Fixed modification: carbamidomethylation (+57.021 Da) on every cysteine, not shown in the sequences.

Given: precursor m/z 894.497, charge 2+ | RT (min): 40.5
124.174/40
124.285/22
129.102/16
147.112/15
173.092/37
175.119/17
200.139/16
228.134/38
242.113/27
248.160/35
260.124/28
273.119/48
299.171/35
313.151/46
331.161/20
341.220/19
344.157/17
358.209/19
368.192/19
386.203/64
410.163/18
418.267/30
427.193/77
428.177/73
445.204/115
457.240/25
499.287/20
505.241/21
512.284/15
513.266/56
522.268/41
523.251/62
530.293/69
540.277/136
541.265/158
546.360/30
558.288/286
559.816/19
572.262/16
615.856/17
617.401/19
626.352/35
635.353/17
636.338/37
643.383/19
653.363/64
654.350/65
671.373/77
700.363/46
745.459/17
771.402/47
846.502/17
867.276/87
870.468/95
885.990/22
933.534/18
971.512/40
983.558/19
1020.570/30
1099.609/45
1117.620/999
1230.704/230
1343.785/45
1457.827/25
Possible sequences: {"TASANIIPSSTGAAKAVTK": "confident"}
Modified residues: none; Theoretical neutral mass: 1786.9789 Da; Explained intensity: 79%; Backbone bonds with an ion: 15 of 18; Organism: Ectocarpus siliculosus
Assigned peaks: y1 at 147.112 | y2 at 248.160 | y4 at 418.267 | y5 at 546.360 | y6 at 617.401 | y8 at 745.459 | y9 at 846.502 | y10 at 933.534 | y11 at 1020.570 | y12 at 1117.620 | y13 at 1230.704 | y13^2 at 615.856 | y14 at 1343.785 | y15 at 1457.827 | b2 at 173.092 | b3 at 260.124 | b4 at 331.161 | b5 at 445.204 | b6 at 558.288 | b7 at 671.373 | y1-18 at 129.102 | y12-18 at 1099.609 | b3-18 at 242.113 | b4-18 at 313.151 | b5-18 at 427.193 | b5-17 at 428.177 | b6-18 at 540.277 | b6-17 at 541.265 | b7-18 at 653.363 | b7-17 at 654.350 | a6 at 530.293 | p-17^2 at 885.990 | int AK at 200.139 | int NI at 228.134 | int SAN at 273.119 | int ANI at 299.171 | int NII at 341.220 | int ASAN at 344.157 | int SANI at 386.203

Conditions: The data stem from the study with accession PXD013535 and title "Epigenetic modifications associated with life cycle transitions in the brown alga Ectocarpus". Organism(s): Ectocarpus siliculosus. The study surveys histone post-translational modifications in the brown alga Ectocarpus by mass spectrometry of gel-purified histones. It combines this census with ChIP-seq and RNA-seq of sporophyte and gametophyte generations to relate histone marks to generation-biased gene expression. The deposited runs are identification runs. Sample conditions: strain: Ec32; material: histones from isolated nuclei; extract: acid-extracted histones, SDS-PAGE gel band, protease digest. Digestion enzyme: trypsin. MS2 spectra: HCD, acquired on Q Exactive HF-X.